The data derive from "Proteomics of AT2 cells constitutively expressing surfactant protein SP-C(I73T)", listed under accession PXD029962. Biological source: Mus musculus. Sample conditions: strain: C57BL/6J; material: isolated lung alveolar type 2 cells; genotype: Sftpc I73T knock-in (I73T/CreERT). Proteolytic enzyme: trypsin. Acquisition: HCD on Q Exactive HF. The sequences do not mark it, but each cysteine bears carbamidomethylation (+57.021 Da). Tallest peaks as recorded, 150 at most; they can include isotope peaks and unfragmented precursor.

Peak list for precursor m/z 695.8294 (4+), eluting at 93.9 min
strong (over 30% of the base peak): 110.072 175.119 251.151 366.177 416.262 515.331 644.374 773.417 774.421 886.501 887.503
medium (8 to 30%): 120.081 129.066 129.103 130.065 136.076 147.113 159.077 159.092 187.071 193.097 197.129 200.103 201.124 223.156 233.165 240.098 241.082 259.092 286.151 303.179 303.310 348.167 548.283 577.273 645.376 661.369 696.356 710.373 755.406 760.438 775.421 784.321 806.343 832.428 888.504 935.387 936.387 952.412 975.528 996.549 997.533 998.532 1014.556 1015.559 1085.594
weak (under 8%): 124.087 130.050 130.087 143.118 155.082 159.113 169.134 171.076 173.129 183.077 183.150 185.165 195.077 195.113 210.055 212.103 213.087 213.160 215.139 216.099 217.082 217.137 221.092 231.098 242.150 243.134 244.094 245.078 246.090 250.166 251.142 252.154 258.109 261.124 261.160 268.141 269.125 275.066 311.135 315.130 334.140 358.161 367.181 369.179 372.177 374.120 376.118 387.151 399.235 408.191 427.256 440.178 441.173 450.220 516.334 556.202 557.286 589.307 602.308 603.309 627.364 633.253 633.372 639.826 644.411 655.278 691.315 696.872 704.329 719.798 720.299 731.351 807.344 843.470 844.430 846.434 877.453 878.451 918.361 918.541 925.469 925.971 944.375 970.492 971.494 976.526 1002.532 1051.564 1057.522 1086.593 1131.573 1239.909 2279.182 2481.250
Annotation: 175.119 = y1 +R; 303.179 = y2 +Q; 416.262 = y3 +L; 515.331 = y4 +V; 644.374 = y5 +E; 773.417 = y6 +E; 886.501 = y7 +I; 1014.556 = y8 +Q; 1085.594 = y9 +A; 251.151 = b2 +HL; 366.177 = b3 +D; 577.273 = b5 +PN; 691.315 = b6 +N; 806.343 = b7 +D; 935.387 = b8 +E; 655.278 = b11 2+ +KMD; 719.798 = b12 2+ +E; 784.321 = b13 2+ +E; 286.151 = y2-NH3; 399.235 = y3-NH3; 755.406 = y6-H2O; 996.549 = y8-H2O; 997.533 = y8-NH3; 348.167 = b3-H2O; 918.361 = b8-NH3; 223.156 = a2; 185.165 = internal-VL-CO; 200.103 = internal-QA; 212.103 = internal-PN; 213.087 = internal-DP; 213.160 = internal-VL; 215.139 = internal-IE-CO; 217.082 = internal-DE-CO; 231.098 = internal-EE-CO; 240.098 = internal-EQ-H2O; 241.082 = internal-EE-H2O; 242.150 = internal-QI; 243.134 = internal-IE; 245.078 = internal-DE; 258.109 = internal-EQ; 259.092 = internal-EE; 358.161 = internal-EEV; 372.177 = internal-IEE; 374.120 = internal-DEE; 376.118 = internal-MDE; 387.151 = internal-EEQ; 441.173 = internal-DPNN; 110.072 = Imm-H; 252.154 = b2 isotope; 367.181 = b3 isotope; 516.334 = y4 isotope; 645.376 = y5 isotope; 720.299 = b12 2+ isotope; 774.421 = y6 isotope; 775.421 = y6 2nd isotope; 807.344 = b7 isotope; 887.503 = y7 isotope; 888.504 = y7 2nd isotope; 936.387 = b8 isotope; 998.532 = y8-NH3 isotope; 1015.559 = y8 isotope; 1086.593 = y9 isotope
Likeliest peptide: HLDPNNDEKMDEEQAQIEEVLQR (firm, 99%)
PTMs: none
Molecular formula: C114H182N34O45S
Calculated mass: 2779.2719 Da
Intensity explained: 61%
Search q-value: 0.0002
From protein: Utrophin (Utrn, E9Q6R7)
Protein's organism: Mus musculus
Precursor neutral mass: 2779.288 Da
Order not fixed by the main ion series: H1-L2, P4-N5, K9-D11